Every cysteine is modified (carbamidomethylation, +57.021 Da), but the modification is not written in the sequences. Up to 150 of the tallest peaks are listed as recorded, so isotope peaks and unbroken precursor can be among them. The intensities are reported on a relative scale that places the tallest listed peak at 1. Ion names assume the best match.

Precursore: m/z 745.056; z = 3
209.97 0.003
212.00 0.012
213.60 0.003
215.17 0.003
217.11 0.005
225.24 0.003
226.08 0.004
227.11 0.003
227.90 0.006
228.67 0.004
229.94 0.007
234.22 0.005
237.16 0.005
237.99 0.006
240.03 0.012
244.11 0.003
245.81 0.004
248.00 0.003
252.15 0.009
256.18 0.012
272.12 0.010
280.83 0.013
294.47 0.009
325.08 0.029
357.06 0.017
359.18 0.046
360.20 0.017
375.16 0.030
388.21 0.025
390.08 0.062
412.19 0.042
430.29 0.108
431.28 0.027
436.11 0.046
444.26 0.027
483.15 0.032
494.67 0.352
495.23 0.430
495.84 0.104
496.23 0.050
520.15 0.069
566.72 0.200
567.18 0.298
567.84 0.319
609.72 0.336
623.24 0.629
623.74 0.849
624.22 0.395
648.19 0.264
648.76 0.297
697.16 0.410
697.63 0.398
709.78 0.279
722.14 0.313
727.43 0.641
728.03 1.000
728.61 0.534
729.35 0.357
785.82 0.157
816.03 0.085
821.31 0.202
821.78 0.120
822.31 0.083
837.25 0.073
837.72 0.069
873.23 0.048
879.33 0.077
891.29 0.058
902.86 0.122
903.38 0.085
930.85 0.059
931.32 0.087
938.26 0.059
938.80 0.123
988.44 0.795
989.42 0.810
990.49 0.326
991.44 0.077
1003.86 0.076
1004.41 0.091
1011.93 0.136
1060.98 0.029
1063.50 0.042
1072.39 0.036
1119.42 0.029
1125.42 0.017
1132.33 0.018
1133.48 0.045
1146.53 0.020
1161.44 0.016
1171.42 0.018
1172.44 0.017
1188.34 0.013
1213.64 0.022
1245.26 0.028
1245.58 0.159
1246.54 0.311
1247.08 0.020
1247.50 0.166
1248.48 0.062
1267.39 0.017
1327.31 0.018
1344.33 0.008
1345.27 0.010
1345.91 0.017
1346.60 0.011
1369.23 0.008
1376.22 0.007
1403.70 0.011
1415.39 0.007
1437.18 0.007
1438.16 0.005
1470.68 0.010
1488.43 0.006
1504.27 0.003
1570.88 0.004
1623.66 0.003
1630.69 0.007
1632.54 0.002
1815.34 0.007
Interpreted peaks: y3 359.18, y4 430.29, y8 891.29, y9 988.44, y9^2 495.23, b10^2 567.18, b11 1245.58, b11^2 623.74, b13^2 729.35, b14^2 785.82, b15^2 821.31, b16^2 902.86, b17^2 938.26, y4-18 412.19, y4 13C 431.28
Putative peptide: VITHLHGMENIPNLAYASPR
Posterior probability: 0.90
Runners-up: nothing close
Modified residues: none; Molecular formula: C99H157N29O28S; Matched intensity: 26%; Bond coverage: 8 of 19; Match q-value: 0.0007; Neutral mass: 2232.146 Da; Order not shown by the fragments: V1-N10, S18-R20

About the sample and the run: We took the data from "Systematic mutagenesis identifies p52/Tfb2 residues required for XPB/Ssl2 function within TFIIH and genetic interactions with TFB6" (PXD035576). Sample from Saccharomyces cerevisiae. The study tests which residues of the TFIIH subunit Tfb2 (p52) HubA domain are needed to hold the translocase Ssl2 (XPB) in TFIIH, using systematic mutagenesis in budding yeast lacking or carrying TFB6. Recorded for this sample: material: Rad3-protein A immunoprecipitate (TFIIH) from whole-cell extract; medium: CSM minus leucine; extract: IgG pull-down, TEV elution, trypsin digest. Digestion enzyme: trypsin. The peptides were measured on Orbitrap Eclipse. Fragment m/z values are accurate only to about 0.5.